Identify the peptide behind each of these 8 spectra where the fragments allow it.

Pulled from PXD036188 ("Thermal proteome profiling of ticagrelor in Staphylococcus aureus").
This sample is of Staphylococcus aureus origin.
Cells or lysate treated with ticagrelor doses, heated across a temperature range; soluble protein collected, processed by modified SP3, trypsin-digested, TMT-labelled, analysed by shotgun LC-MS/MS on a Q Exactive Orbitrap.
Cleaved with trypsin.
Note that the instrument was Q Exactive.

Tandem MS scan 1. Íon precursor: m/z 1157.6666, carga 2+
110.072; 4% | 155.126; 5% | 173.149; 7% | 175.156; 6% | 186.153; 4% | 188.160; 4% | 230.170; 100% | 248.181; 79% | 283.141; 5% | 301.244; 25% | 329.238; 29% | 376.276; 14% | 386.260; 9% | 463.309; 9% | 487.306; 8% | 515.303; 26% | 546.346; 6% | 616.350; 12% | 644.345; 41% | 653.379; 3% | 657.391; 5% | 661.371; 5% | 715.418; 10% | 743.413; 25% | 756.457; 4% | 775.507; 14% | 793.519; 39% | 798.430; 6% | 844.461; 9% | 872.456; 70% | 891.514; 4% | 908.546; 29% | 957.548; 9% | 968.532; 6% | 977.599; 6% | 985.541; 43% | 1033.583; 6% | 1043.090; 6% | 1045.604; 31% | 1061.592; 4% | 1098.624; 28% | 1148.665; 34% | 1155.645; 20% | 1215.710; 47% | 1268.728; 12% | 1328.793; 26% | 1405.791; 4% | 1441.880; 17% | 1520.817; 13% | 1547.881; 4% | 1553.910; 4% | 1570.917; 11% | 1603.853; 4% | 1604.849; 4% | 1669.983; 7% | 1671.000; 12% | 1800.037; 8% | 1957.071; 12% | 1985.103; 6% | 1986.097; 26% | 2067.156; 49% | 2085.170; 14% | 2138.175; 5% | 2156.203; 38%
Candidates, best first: not identified

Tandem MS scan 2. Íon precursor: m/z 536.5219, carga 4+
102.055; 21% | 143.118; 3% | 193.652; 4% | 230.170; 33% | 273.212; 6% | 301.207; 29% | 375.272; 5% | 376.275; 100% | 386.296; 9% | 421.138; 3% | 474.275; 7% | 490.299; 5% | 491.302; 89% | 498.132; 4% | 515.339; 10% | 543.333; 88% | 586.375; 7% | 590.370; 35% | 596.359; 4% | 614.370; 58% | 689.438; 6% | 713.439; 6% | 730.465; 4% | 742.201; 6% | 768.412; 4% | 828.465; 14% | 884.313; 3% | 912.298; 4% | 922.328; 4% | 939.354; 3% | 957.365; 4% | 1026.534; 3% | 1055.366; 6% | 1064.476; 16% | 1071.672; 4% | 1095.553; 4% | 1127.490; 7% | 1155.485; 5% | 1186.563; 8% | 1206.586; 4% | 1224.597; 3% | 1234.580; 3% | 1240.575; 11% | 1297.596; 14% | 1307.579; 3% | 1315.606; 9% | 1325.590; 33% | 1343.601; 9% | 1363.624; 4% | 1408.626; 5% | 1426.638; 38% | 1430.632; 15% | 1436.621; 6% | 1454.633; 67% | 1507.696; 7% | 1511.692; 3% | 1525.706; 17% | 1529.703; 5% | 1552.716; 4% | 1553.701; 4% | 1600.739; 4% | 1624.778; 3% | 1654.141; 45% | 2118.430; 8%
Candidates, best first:
1. [+229.1629]-AIEAVDEC[+57.0215]LGEVVDK[+229.1629] and a calcium ion in place of two protons (+37.947 Da), position not fixed by the fragments (good, 90%)
Labelled peaks: 102.055: imm(E); 230.170: intact tag; 273.212: a1; 301.207: b1; 376.275: y1; 386.296: a2; 474.275: y2-NH3; 491.302: y2; 498.132: internal-C[+57.0215]LGE[+37.9469]; 515.339: a3; 543.333: b3; 586.375: a4; 590.370: y3; 596.359: b4-H2O; 614.370: b4; 689.438: y4; 713.439: b5; 828.465: b6; 1026.534: y7; 1186.563: y8; 1297.596: y9-H2O; 1315.606: y9; 1426.638: a11; 1430.632: y10; 1436.621: b11-H2O; 1454.633: b11; 1511.692: y11-H2O; 1525.706: a12; 1529.703: y11; 1553.701: b12; 1600.739: y12

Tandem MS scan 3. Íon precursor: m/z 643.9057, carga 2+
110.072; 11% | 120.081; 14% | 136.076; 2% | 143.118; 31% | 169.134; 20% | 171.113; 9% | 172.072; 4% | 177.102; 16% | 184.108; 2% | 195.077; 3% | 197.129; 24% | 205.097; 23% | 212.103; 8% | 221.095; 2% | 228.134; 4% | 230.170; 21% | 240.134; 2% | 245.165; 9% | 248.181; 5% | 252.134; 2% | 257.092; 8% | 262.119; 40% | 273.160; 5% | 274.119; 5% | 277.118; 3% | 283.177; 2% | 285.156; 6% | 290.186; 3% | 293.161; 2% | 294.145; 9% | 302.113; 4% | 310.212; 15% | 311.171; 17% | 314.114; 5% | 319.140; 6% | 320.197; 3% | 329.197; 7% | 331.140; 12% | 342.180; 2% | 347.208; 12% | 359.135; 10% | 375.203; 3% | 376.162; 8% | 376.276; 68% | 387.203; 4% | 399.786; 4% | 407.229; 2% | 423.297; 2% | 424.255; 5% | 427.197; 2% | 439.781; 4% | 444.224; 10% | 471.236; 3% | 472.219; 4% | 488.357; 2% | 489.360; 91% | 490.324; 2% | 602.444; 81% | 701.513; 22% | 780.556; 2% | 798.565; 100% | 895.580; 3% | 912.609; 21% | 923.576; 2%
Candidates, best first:
1. GFGINPVIIK[+229.1629] (firm, 99%)
Labelled peaks: 120.081: imm(F); 143.118: internal-GI-CO; 169.134: internal-PV-CO; 171.113: internal-GI; 177.102: a2; 184.108: internal-NP-CO; 197.129: internal-PV; 205.097: b2; 212.103: internal-NP; 228.134: internal-IN; 230.170: intact tag; 262.119: b3; 285.156: internal-GIN; 310.212: internal-PVI; 311.171: internal-NPV; 347.208: a4; 375.203: b4; 376.276: y1; 399.786: y5^2; 423.297: internal-PVII; 424.255: internal-INPV; 471.236: b5-H2O; 472.219: b5-NH3; 489.360: y2; 602.444: y3; 701.513: y4; 798.565: y5; 895.580: y6-NH3; 912.609: y6

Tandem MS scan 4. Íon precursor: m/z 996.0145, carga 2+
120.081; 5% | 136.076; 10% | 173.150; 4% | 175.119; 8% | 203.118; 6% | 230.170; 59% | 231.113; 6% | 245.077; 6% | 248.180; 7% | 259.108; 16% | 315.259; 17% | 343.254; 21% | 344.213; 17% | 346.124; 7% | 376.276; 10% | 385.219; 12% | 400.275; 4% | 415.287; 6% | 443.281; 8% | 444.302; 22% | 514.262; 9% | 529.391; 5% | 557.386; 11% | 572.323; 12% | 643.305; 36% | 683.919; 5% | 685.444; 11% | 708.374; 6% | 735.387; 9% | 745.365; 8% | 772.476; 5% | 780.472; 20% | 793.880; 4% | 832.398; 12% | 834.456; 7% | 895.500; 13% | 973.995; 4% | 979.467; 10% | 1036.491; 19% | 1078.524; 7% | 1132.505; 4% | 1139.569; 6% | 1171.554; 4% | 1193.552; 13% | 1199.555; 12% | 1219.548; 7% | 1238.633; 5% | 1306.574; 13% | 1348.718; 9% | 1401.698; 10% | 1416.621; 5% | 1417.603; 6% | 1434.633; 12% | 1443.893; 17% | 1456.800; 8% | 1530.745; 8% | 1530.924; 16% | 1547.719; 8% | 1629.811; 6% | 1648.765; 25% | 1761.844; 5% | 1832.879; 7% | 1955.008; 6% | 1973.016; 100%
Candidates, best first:
1. [+229.1629]-ITIQSSSSLSDEEID[-18.0106]R (good, 85%)
Labelled peaks: 175.119: y1; 230.170: intact tag; 315.259: a1; 343.254: b1; 385.219: y3; 444.302: b2; 514.262: y4; 529.391: a3; 557.386: b3; 643.305: y5; 685.444: b4; 772.476: b5; 1132.505: y10; 1219.548: y11; 1306.574: y12; 1348.718: b11; 1416.621: y13-H2O; 1417.603: y13-NH3; 1434.633: y13; 1547.719: y14; 1648.765: y15

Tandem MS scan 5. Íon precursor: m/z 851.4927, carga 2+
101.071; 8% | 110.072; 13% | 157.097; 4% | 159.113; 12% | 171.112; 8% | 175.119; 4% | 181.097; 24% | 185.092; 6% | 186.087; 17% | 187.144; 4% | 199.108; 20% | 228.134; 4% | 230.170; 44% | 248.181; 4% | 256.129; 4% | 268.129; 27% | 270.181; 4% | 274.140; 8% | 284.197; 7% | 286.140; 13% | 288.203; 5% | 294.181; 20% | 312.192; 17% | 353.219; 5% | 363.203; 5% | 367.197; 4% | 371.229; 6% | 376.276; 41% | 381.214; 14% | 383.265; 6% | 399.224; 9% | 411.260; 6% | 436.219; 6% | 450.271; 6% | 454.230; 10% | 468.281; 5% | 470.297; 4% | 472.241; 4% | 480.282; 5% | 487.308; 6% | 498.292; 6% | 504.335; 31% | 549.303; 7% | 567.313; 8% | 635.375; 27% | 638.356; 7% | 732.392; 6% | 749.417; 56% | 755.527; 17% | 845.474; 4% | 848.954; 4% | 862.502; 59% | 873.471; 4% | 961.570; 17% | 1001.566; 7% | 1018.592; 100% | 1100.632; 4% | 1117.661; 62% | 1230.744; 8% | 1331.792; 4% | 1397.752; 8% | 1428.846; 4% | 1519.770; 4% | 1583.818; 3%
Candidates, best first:
1. SVSPTIVGVINMQK[+229.1629] (firm, 99%)
Labelled peaks: 101.071: imm(Q); 157.097: internal-VG; 159.113: a2; 171.112: internal-PT-CO; 181.097: internal-PT-H2O; 185.092: internal-SP; 199.108: internal-PT; 228.134: internal-IN; 230.170: intact tag; 256.129: b3-H2O; 268.129: internal-SPT-H2O; 270.181: internal-IVG; 274.140: b3; 286.140: internal-SPT; 294.181: internal-PTI-H2O; 312.192: internal-PTI; 371.229: internal-TIVG; 376.276: y1; 399.224: internal-SPTI; 411.260: internal-PTIV; 454.230: b5-H2O; 468.281: internal-PTIVG; 472.241: b5; 487.308: y2-NH3; 504.335: y2; 567.313: b6-H2O; 635.375: y3; 732.392: y4-NH3; 749.417: y4; 845.474: y5-NH3; 862.502: y5; 961.570: y6; 1001.566: y7-NH3; 1018.592: y7; 1100.632: y8-NH3; 1117.661: y8; 1230.744: y9; 1331.792: y10; 1428.846: y11

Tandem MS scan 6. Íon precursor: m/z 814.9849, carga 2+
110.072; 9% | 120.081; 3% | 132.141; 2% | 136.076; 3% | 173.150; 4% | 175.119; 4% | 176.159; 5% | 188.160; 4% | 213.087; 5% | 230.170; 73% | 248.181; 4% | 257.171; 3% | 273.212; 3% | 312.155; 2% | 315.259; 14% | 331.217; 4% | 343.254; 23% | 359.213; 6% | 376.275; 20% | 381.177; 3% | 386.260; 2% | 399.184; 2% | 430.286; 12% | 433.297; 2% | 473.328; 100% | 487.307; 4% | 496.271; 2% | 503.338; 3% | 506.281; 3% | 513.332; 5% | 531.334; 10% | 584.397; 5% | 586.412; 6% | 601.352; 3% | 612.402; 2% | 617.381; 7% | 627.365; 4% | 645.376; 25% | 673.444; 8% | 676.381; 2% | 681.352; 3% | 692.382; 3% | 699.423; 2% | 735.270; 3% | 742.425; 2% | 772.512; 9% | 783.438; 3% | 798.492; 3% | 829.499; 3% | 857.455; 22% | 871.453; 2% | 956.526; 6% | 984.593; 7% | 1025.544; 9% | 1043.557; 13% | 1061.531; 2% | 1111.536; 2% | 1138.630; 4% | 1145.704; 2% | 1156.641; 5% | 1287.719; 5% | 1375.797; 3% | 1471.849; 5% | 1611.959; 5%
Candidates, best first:
1. [+229.1629]-ISTNPDVSIPK[+229.1629] (firm, 99%)
Labelled peaks: 213.087: internal-PD; 230.170: intact tag; 312.155: internal-PDV; 315.259: a1; 343.254: b1; 376.275: y1; 430.286: b2; 473.328: y2; 503.338: a3; 531.334: b3; 586.412: y3; 617.381: a4; 627.365: b4-H2O; 645.376: b4; 673.444: y4; 742.425: b5; 772.512: y5; 857.455: b6; 956.526: b7; 984.593: y7; 1025.544: b8-H2O; 1043.557: b8; 1138.630: b9-H2O; 1156.641: b9

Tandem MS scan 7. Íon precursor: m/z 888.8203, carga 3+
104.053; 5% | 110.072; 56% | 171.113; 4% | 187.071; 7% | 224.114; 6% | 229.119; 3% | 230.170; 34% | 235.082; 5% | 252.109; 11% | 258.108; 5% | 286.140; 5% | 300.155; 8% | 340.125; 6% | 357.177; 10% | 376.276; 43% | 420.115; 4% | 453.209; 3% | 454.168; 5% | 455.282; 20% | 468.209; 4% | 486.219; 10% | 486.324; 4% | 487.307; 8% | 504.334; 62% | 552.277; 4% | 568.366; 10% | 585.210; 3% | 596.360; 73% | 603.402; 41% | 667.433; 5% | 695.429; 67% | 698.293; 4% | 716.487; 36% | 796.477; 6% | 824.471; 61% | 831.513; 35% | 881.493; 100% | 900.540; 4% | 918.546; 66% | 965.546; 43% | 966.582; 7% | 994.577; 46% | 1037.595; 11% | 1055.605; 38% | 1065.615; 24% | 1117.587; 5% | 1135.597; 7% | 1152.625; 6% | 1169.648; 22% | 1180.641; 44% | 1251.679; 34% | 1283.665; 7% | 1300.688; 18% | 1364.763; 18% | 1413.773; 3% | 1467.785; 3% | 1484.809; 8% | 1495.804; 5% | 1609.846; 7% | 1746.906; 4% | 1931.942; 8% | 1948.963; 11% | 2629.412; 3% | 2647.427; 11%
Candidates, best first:
1. [+229.1629]-D[-18.0106]GVIVEGLADALMNHSDLVQK[+229.1629] (good, 85%)
Labelled peaks: 104.053: imm(M); 110.072: imm(H); 171.113: internal-GL; 187.071: internal-EG; 224.114: internal-NH-CO; 229.119: internal-VE; 230.170: intact tag; 252.109: internal-NH; 258.108: internal-ADA; 286.140: internal-VEG; 300.155: internal-EGL; 340.125: internal-HSD; 357.177: internal-GLAD; 376.276: y1; 453.209: internal-HSDL; 454.168: internal-NHSD; 455.282: a3; 486.324: y2-H2O; 487.307: y2-NH3; 504.334: y2; 568.366: a4; 596.360: b4; 603.402: y3; 667.433: a5; 695.429: b5; 716.487: y4; 796.477: a6; 824.471: b6; 831.513: y5; 881.493: b7; 900.540: y6-H2O; 918.546: y6; 966.582: a8; 994.577: b8; 1037.595: y7-H2O; 1055.605: y7; 1065.615: b9; 1152.625: y8-NH3; 1169.648: y8; 1180.641: b10; 1251.679: b11; 1283.665: y9-NH3; 1300.688: y9; 1364.763: b12; 1413.773: y10; 1467.785: y11-NH3; 1484.809: y11; 1495.804: b13; 1609.846: b14; 1746.906: b15; 1931.942: b17-NH3; 1948.963: b17

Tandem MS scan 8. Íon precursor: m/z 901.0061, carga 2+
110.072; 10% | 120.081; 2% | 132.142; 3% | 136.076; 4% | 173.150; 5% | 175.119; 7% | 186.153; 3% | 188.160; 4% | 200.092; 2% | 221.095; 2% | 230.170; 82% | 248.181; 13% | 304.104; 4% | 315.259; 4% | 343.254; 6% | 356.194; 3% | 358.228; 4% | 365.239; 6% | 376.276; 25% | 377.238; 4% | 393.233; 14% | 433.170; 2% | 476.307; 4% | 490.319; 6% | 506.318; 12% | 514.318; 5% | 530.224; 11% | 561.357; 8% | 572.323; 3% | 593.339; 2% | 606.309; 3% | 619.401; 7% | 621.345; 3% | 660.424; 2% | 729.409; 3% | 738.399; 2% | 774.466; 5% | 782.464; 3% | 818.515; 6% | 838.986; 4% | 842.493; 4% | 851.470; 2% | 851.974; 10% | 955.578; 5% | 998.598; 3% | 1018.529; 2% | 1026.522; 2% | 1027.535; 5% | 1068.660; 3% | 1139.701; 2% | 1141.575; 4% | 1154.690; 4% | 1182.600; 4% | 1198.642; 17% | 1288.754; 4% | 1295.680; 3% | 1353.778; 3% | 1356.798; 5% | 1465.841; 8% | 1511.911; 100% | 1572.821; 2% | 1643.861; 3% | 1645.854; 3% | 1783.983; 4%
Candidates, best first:
1. [+229.1629]-YILYEDNVANK[+229.1629] via the M+1 peak (firm, 99%)
Labelled peaks: 136.076: imm(Y); 230.170: intact tag; 365.239: a1; 376.276: y1; 393.233: b1; 490.319: y2; 506.318: b2; 561.357: y3; 619.401: b3; 660.424: y4; 774.466: y5; 782.464: b4; 1018.529: y7